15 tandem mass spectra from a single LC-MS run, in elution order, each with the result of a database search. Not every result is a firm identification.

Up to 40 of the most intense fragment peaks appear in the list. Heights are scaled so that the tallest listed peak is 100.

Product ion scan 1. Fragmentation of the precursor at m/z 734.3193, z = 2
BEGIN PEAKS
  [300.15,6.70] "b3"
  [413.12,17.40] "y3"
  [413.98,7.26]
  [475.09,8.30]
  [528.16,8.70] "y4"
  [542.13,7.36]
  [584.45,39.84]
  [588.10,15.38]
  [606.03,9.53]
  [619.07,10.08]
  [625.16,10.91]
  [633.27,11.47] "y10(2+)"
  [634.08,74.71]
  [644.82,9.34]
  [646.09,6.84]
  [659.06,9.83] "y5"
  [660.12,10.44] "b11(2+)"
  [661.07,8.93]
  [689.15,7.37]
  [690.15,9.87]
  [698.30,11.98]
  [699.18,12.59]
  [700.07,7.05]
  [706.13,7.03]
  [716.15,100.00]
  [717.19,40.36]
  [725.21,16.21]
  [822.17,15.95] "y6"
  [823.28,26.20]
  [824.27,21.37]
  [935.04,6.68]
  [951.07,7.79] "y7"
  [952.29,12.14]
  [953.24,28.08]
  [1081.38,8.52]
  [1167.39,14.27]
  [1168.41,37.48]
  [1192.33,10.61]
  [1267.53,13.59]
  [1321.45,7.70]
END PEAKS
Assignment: AEVSQEYMDHEK with an M+2 precursor (85%)
Mods: none | Calculated monoisotopic mass: 1464.6191 Da | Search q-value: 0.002

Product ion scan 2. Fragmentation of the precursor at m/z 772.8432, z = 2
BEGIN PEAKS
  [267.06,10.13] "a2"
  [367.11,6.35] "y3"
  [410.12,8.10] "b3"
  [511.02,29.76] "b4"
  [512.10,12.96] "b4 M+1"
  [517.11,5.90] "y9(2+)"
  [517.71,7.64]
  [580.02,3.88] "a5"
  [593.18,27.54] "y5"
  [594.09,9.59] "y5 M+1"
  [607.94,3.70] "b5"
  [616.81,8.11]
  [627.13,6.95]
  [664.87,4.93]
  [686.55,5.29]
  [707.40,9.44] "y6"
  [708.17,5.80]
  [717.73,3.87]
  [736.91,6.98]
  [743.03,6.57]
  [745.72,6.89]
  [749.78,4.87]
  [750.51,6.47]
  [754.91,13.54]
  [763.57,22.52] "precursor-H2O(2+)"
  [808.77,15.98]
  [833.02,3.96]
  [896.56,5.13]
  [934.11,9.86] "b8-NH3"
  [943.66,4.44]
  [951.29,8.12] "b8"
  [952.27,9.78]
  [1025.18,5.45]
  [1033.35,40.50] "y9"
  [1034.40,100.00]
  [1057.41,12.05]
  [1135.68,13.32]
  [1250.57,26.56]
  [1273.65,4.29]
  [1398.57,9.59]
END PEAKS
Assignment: YMDTPQTNPEGYK with an M+1 precursor (75%); else YMDTPQ[Deamidated]TNPEGYK (20%)
Either deamidation, or the instrument picked a heavier isotope.

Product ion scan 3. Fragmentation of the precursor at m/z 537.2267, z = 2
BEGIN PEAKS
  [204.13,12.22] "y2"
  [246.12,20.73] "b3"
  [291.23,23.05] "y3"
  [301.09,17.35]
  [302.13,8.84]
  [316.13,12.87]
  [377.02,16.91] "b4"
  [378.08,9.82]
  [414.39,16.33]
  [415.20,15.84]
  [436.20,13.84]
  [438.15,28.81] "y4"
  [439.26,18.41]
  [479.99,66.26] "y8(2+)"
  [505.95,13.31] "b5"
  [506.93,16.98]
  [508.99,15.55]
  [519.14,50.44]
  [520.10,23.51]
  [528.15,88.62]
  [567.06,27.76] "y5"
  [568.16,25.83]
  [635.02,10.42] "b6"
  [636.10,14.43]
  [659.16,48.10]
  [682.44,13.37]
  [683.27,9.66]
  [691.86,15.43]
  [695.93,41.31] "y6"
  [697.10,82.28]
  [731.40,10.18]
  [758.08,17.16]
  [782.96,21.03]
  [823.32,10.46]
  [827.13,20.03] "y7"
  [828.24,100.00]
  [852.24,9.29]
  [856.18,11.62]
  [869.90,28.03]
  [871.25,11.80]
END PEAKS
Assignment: GGMMEEFSGK with an M+1 precursor (99%)
Mods: none | Calculated monoisotopic mass: 1071.4365 Da | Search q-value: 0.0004

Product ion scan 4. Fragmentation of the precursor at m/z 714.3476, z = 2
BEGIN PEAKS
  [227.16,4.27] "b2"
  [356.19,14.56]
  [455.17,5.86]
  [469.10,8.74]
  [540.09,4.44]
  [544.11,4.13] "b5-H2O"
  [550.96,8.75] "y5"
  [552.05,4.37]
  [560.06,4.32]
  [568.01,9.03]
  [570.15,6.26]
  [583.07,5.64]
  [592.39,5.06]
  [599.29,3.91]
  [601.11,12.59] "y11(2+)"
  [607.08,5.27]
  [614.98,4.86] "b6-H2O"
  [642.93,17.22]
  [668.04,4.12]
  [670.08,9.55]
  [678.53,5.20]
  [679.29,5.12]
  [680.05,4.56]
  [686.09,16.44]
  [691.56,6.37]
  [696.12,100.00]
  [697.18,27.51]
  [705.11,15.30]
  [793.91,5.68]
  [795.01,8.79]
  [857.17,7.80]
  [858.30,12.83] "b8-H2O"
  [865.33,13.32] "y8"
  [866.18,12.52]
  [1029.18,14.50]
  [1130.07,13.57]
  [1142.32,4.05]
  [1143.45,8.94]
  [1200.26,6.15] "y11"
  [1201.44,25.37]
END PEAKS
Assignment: LIATYANEDGTMK with an M+1 precursor (70%); else LIATYAN[Deamidated]EDGTMK (10%)
Either deamidation, or the instrument picked a heavier isotope.

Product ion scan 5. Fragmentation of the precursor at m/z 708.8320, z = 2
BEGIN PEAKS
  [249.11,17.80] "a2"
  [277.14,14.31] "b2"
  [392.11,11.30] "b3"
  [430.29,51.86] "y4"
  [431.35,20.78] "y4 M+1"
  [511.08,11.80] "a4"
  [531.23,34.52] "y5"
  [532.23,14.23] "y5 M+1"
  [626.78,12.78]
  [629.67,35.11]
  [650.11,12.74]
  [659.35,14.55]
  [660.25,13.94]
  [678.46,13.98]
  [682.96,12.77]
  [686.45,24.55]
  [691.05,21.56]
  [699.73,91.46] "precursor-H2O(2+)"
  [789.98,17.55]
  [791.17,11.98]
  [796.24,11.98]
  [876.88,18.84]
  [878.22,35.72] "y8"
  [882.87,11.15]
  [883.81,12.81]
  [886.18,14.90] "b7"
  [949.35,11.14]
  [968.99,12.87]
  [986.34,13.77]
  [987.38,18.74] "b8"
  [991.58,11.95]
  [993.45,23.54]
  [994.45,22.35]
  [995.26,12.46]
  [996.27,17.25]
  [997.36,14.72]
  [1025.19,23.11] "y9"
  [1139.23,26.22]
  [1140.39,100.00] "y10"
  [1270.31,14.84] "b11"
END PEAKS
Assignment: YIDFSMQ[Deamidated]TPEGK (65%); else YIDFSMQTPEGK with an M+1 precursor (25%)
Either deamidation, or the instrument picked a heavier isotope.

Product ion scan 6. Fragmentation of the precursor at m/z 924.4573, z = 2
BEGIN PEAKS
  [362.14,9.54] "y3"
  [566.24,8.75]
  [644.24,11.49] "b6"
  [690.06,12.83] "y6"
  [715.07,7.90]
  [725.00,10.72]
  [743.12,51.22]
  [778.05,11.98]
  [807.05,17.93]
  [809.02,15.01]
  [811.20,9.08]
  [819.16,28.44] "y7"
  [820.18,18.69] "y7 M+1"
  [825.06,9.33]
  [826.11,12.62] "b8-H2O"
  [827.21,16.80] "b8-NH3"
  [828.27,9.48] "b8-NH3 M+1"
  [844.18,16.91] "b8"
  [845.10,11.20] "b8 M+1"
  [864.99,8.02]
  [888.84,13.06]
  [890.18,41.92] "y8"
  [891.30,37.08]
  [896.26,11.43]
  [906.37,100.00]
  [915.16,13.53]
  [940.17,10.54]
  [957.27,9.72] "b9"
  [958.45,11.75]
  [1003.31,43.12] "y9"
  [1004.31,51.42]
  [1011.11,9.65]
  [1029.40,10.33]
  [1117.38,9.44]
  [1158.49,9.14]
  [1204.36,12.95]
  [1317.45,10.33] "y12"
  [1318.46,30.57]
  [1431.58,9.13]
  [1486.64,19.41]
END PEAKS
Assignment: TDAEINSILAEQEASQK with an M+1 precursor (60%); else TDAEIN[Deamidated]SILAEQEASQK (20%); else TDAEINSILAEQ[Deamidated]EASQK (5%)
Either deamidation, or the instrument picked a heavier isotope.

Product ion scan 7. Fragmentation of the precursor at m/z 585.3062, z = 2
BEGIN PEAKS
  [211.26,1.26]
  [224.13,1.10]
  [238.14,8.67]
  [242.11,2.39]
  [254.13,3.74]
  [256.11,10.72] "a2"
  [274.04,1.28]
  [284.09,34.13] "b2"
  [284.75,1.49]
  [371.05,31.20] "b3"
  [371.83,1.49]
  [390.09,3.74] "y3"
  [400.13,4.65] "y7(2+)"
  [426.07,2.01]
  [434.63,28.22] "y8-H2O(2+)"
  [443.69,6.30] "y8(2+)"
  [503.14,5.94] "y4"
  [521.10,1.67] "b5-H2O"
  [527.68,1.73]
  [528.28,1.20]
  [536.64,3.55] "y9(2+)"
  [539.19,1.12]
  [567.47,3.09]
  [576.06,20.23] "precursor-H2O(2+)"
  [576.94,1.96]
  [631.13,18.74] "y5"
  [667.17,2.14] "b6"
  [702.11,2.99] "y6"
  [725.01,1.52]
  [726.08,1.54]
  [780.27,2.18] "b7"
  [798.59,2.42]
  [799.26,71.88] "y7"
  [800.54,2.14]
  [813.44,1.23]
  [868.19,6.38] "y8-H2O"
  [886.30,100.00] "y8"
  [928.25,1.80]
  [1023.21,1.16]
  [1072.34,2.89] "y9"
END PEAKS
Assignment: PWSPAQINTR (99%)
Mods: none | Calculated monoisotopic mass: 1168.5989 Da | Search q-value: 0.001

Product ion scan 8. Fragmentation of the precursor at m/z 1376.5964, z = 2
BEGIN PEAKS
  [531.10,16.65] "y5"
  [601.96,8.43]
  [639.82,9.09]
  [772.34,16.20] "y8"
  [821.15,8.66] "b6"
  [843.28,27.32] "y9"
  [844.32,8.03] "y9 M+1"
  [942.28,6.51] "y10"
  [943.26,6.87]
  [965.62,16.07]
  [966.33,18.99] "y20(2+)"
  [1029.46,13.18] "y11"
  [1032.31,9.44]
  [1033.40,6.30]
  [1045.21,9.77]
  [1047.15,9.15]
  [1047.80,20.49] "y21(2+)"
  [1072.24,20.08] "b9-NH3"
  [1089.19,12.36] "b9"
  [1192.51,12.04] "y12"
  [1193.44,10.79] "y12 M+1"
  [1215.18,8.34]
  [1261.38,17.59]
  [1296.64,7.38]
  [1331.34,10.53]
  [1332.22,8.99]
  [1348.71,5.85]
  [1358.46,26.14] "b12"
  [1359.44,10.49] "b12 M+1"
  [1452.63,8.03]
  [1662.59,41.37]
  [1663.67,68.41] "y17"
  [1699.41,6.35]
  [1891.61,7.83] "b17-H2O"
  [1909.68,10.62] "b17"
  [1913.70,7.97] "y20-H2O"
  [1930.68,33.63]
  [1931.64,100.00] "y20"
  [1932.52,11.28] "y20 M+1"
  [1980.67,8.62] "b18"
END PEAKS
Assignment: YSYDEYPGNPN[Deamidated]GSDYSVAGLASPDGR (80%)

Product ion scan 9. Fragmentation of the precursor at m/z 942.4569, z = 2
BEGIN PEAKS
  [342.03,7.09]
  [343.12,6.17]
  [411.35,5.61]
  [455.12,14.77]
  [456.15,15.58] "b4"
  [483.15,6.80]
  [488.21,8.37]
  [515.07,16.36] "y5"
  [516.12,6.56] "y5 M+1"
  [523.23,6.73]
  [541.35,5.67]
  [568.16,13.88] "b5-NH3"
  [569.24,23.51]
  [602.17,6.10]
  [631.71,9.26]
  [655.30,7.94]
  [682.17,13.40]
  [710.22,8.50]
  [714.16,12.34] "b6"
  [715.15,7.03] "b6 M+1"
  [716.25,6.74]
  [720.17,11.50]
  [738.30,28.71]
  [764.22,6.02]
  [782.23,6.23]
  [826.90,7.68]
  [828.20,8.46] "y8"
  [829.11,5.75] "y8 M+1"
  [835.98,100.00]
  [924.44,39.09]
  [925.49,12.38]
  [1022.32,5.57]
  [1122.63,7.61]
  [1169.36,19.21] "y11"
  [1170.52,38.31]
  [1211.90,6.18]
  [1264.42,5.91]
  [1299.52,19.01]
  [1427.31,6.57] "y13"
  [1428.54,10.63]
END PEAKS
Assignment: ENIVEEPEDSLLGPADR with an M+1 precursor (50%)

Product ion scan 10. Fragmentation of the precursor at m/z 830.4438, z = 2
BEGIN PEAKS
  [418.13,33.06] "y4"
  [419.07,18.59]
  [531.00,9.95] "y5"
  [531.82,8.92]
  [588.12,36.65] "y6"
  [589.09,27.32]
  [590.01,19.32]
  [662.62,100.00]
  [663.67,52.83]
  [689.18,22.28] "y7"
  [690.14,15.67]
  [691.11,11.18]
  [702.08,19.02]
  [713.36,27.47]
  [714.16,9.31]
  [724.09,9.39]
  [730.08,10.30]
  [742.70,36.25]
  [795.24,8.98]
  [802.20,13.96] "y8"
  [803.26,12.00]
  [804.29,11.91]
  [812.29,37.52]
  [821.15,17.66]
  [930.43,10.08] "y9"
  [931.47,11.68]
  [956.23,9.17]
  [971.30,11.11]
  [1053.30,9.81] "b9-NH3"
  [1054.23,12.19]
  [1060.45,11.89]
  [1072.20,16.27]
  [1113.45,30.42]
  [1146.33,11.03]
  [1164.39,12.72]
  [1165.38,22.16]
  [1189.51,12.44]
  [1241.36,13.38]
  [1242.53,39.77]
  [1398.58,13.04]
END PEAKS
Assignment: IDEIEQQLTGLGVSR with an M+2 precursor (85%)
Mods: none | Calculated monoisotopic mass: 1656.8683 Da | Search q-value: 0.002

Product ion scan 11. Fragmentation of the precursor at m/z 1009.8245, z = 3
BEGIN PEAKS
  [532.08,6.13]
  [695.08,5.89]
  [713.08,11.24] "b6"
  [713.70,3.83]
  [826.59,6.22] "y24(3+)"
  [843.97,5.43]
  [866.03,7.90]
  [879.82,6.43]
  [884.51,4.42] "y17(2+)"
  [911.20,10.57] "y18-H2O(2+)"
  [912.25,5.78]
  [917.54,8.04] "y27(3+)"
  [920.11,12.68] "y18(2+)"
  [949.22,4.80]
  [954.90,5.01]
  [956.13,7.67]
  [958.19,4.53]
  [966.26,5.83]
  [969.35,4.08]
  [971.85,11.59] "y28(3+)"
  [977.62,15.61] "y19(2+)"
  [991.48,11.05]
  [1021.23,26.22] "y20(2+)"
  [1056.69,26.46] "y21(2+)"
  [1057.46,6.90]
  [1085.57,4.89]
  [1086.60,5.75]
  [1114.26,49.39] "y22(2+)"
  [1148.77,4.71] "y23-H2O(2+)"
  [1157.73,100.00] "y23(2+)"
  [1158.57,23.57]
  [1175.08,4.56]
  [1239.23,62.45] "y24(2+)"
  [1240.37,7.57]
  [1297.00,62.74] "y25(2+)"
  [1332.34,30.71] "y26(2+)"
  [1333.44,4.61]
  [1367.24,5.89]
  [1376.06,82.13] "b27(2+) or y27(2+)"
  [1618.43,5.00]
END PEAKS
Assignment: IYSADYSDASDADLVVLTSGAPQKPGETR with an M+1 precursor (90%)
Mods: none | Calculated monoisotopic mass: 3025.4516 Da | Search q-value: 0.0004

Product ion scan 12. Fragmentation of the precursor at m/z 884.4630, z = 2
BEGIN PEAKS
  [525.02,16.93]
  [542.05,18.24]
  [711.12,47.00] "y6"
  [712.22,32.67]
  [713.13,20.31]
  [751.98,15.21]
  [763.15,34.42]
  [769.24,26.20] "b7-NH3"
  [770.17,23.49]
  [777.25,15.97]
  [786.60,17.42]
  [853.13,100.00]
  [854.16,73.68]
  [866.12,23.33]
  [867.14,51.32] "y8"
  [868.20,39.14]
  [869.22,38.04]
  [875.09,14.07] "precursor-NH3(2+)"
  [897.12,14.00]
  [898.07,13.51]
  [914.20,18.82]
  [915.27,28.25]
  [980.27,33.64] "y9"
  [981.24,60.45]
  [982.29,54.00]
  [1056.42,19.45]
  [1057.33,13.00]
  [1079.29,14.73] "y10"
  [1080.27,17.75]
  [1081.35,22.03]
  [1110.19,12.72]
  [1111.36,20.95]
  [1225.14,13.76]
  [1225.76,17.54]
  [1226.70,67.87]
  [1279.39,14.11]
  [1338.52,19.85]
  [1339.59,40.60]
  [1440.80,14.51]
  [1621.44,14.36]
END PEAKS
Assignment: TLINNMVIGVSQGYEK with an M+2 precursor (50%)

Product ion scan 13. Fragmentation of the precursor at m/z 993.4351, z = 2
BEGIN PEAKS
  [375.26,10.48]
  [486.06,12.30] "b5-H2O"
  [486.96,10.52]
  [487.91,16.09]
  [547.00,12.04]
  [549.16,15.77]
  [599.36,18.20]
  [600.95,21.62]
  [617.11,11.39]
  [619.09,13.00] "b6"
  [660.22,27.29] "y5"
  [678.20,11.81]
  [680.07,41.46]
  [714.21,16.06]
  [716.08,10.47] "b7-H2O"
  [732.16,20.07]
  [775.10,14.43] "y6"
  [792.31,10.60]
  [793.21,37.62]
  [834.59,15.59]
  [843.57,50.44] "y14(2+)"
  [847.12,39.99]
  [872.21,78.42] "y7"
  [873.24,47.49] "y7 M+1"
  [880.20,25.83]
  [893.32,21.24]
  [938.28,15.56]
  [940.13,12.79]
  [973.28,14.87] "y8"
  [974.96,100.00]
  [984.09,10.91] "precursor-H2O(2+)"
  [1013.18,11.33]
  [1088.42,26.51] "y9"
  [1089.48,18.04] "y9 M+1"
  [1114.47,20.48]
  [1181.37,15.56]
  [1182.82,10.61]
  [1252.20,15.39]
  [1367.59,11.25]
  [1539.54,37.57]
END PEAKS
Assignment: LSVFGDDYDTPDGSC[Nethylmaleimide]IR with an M+1 precursor (99%)
Mods: N-ethylmaleimide on C15 | Calculated monoisotopic mass: 1983.8520 Da | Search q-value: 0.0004

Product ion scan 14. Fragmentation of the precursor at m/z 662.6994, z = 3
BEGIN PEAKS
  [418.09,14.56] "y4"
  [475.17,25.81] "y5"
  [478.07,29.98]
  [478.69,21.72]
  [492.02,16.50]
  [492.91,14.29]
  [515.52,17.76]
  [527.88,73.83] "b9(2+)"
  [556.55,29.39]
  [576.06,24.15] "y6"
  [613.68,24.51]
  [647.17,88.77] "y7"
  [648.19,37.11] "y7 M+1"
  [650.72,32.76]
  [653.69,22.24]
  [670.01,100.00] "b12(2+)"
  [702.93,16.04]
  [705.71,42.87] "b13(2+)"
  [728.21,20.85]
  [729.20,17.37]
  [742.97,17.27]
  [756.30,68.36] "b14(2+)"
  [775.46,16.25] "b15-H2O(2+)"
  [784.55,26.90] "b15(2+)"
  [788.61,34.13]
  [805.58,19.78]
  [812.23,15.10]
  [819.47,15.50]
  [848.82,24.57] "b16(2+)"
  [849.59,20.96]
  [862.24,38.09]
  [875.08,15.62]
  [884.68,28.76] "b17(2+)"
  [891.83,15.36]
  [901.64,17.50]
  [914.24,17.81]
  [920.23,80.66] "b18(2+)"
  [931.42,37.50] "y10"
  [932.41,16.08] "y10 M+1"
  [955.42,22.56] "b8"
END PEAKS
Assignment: RFPNIDIVVGNIATGEAAK with an M+1 precursor (99%)
Mods: none | Calculated monoisotopic mass: 1984.0742 Da | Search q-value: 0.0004

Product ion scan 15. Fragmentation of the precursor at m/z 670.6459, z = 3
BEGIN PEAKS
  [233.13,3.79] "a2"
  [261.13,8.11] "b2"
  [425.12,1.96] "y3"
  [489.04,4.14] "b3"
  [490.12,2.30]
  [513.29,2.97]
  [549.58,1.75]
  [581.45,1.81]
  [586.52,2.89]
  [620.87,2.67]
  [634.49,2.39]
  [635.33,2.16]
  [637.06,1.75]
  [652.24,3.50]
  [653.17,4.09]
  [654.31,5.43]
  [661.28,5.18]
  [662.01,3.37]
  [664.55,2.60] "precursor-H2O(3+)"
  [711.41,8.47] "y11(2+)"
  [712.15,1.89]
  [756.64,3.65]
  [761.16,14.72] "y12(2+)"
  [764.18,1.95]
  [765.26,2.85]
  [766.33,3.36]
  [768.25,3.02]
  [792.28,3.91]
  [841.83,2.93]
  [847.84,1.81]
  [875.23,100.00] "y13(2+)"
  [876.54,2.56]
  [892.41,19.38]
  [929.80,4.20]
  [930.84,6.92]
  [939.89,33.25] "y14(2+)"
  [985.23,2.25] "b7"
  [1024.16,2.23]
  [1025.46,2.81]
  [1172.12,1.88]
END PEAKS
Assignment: MEC[Nethylmaleimide]VMEHPYILIYDK with an M+1 precursor (99%)
Mods: N-ethylmaleimide on C3 | Calculated monoisotopic mass: 2007.9144 Da | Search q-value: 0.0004

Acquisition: enzyme=trypsin. How were the spectra acquired? On Orbitrap Fusion Lumos, using CID. MS2 resolution: low (0.5 m/z tolerance).